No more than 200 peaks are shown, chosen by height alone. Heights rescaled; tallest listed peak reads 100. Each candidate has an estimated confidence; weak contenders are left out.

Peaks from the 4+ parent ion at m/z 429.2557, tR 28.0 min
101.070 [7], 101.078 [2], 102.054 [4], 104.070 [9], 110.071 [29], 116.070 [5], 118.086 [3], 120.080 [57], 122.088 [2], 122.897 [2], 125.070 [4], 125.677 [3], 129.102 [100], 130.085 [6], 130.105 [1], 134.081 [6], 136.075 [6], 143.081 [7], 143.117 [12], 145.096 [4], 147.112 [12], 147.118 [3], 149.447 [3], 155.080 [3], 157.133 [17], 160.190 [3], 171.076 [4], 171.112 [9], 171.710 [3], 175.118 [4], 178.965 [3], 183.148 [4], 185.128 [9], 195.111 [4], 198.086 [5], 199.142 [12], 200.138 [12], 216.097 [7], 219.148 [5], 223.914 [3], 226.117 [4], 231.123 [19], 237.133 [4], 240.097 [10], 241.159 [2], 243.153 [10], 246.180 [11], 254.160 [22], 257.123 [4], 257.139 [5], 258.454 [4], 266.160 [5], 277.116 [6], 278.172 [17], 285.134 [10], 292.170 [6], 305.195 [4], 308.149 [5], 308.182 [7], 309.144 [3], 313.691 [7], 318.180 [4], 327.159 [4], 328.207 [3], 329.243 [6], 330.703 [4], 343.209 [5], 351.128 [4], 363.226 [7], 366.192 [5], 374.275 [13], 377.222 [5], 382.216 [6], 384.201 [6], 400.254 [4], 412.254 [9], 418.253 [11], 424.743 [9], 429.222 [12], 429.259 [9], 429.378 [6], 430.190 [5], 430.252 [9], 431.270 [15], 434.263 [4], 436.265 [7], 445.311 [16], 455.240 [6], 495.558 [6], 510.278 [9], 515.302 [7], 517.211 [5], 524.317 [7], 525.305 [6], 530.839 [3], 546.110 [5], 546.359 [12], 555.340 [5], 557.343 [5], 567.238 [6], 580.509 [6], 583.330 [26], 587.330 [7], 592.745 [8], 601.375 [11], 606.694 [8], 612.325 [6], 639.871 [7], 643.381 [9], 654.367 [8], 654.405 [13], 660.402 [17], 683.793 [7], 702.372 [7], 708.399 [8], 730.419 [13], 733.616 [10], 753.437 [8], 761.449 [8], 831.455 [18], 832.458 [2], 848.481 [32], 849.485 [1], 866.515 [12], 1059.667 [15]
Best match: VAKHFVALSTNTAKVK
How sure: 0.99
Modified residues: none
Formula: C78H132N22O21
Precursor mass error: -0.0 ppm
Explained intensity: 46%
Cleavages seen: 13 of 15
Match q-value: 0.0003
Protein: Glucose-6-phosphate isomerase (GPI, Q3ZBD7)
Position in protein: 239-254
Fragment assignments:
  110.071 imm(H)
  120.080 imm(F)
  129.102 y1-H2O
  130.085 y1-NH3
  130.105 y1-H2O 13C
  143.117 a2
  147.112 y1
  171.112 b2
  246.180 y2
  292.170 b5++
  318.180 internal-FVA
  330.703 y6++
  374.275 y3
  377.222 b7++
  384.201 internal-HFV
  400.254 internal-TAKV
  418.253 b4-H2O
  424.743 y8++
  436.265 b4
  445.311 y4
  455.240 internal-HFVA
  515.302 y14+++
  546.359 y5
  555.340 a5
  583.330 b5
  639.871 y12++
  643.381 y6-NH3
  660.402 y6
  708.399 y13++
  753.437 b7
  761.449 y7
  831.455 y8-NH3
  832.458 y8-NH3 13C
  848.481 y8
  849.485 y8 13C
  866.515 b8

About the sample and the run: Species: Bos taurus. Digestion: none; peptides measured without protease treatment.